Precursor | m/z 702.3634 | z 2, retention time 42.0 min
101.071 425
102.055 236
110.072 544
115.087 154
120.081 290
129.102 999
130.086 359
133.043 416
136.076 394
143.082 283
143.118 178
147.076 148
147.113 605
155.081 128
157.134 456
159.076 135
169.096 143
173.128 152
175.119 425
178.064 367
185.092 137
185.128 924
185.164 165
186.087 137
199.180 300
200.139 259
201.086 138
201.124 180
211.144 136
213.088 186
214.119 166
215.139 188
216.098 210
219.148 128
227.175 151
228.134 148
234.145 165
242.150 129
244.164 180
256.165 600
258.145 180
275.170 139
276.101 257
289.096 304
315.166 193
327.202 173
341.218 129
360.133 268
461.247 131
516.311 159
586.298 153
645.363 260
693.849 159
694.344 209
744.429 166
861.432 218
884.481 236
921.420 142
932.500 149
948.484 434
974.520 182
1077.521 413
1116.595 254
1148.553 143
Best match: LAAAEGM(+15.99)VEQLQK
Confidence: 0.99
Other contenders: n/a
Mods: oxidation on M7; Theoretical neutral mass: 1402.7126 Da; Explained intensity: 44%; Bonds covered: 9 of 12; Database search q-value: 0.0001; Protein's organism: Giardia intestinalis; Observed mass: 1402.712 Da
Peak identities: 129.102 (y1-H2O), 185.128 (b2), 147.113 (y1), 256.165 (b3), 157.134 (a2), 948.484 (y8), 101.071 (immonium Q), 1077.521 (y9), 130.086 (y1-NH3), 645.363 (y5), 884.481 (y8-CH4SO), 102.055 (immonium E), 258.145 (y2-NH3), 327.202 (b4), 214.119 (int(AAA)), 744.429 (y6), 516.311 (y4), 693.849 (precursor-NH3 2+), 1148.553 (y10), 275.170 (y2)

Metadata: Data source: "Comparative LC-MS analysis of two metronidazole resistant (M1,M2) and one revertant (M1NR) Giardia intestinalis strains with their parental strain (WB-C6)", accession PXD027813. Species: Giardia lamblia ATCC 50803. Sample conditions: material: trophozoite cells; medium: TYI-S-33; strain: WB-C6; genotype: parental, metronidazole sensitive. Proteins were proteolysed with trypsin. Instrument = Q Exactive Plus; fragmentation = HCD.